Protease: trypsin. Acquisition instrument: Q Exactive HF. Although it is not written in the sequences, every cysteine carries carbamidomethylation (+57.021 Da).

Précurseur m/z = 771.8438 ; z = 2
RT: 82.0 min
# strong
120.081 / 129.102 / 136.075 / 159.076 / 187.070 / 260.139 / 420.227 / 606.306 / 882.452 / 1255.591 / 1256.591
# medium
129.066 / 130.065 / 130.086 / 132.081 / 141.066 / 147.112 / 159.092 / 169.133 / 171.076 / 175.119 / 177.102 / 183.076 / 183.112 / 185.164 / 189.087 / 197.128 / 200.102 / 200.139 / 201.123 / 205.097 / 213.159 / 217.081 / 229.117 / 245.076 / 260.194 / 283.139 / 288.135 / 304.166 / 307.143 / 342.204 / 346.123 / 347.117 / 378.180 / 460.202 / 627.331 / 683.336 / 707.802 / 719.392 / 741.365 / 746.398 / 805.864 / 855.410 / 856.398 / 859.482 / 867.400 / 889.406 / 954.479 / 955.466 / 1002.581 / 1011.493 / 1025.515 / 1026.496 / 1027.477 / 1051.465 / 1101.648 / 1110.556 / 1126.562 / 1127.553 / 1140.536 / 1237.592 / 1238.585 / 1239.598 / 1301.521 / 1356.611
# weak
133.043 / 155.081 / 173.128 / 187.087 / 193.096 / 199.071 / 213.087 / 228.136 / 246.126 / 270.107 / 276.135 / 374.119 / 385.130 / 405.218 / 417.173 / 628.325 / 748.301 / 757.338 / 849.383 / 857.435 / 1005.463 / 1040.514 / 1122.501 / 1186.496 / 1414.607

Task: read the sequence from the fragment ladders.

Precursor (2+) at m/z 771.8438: neutral mass 1541.673 Da.

y series, C-terminal end first, starting from the mass of water plus a proton (19.018):
y1 147.112: +128.094 = K
y2 260.194: +113.082 = L/I
y3 420.227: +160.033 = C(+57.02)
y4 606.306: +186.079 = W
y5 719.392: +113.086 = L/I
y6 882.452: +163.060 = Y
y7 1011.493: +129.041 = E
y8 1140.536: +129.043 = E
y10 1356.611: +216.075 = tentatively D + T, or E + S, order unknown
Delta (MH+ - last y): 186.07 = tentatively W, or A + D, or E + G, order unknown

Putting the steps together: [186.07 Da][216.075 Da]EEYLWCLK. This is not a full sequence. Each L may be isoleucine.

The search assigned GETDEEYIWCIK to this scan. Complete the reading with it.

186.07 = GE (calculated 186.064)
216.075 = TD (calculated 216.075)
Whole peptide: calculated 1541.671 Da, measured 1541.673.

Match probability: 99%
Peak annotations:
136.075 → imm(Y)
606.306 → y4
187.070 → b2
129.102 → y1-H2O
420.227 → y3
882.452 → y6
159.076 → a2
147.112 → y1
719.392 → y5
1011.493 → y7
1140.536 → y8
130.086 → y1-NH3
159.092 → imm(W)
260.194 → y2
460.202 → internal IWC
1356.611 → y10
346.123 → internal ETD
133.043 → imm(C(cam))
385.130 → b4-H2O
374.119 → internal DEE
270.107 → b3-H2O